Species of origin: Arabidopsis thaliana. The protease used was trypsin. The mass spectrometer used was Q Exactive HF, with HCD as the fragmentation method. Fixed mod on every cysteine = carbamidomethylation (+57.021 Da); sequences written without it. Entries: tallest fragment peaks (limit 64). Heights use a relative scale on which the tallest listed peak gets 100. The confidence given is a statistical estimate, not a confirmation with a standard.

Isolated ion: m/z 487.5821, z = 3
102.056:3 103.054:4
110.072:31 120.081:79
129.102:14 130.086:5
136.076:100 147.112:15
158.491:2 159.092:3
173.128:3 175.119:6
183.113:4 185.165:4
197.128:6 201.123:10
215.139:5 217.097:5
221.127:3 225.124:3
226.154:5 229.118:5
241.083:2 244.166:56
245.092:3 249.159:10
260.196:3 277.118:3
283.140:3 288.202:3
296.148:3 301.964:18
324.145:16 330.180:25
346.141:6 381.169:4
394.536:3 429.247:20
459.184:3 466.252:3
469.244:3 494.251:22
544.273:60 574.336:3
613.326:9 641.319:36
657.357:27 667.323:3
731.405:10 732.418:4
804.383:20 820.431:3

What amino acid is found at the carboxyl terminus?
Lysine, K.

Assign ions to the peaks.
147.112 is y1, 244.166 is y2, 429.247 is y4, 544.273 is y5, 657.357 is y6, 820.431 is y7, 324.145 is b2, 381.169 is b3, 494.251 is b4, 641.319 is b5, 804.383 is b6, 129.102 is y1-18, 130.086 is y1-17, 226.154 is y2-18, 296.148 is a2, 613.326 is a5, 201.123 is int. ID-28, 229.118 is int. ID, 283.140 is int. GQP, 110.072 is imm(H), 120.081 is imm(F), 136.076 is imm(Y), 159.092 is imm(W)

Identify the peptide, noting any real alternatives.
* HWGIFYIDGQPK (very strong)